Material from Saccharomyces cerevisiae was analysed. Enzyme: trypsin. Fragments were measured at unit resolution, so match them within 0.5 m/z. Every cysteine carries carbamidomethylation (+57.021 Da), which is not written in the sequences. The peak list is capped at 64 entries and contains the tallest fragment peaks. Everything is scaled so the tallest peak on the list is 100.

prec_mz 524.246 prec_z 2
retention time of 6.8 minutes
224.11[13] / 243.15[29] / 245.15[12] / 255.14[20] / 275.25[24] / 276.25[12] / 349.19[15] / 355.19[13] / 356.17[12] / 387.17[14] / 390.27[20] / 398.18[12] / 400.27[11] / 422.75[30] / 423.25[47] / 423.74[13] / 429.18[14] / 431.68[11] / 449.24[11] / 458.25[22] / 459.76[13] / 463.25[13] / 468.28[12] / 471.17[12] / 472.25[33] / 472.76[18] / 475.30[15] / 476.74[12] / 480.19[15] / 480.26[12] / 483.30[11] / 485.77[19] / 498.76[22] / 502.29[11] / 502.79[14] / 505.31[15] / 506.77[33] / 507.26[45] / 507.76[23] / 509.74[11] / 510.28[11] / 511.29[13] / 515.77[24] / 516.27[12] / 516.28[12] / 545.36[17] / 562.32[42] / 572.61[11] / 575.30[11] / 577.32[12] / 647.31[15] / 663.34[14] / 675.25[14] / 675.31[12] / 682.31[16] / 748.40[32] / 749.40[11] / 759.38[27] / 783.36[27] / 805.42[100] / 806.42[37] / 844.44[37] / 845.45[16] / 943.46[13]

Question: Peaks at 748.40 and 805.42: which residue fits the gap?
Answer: That is a gap of 57.02, so it matches glycine (G) (residue mass 57.02).

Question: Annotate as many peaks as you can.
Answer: 275.25 -> y2 | 390.27 -> y3 | 505.31 -> y4 | 562.32 -> y5 | 748.40 -> y6 | 805.42 -> y7 | 243.15 -> b2 | 468.28 -> b4-H2O | 749.40 -> y6 13C | 806.42 -> y7 13C

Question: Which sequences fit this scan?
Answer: NQGWGDDKK - 99%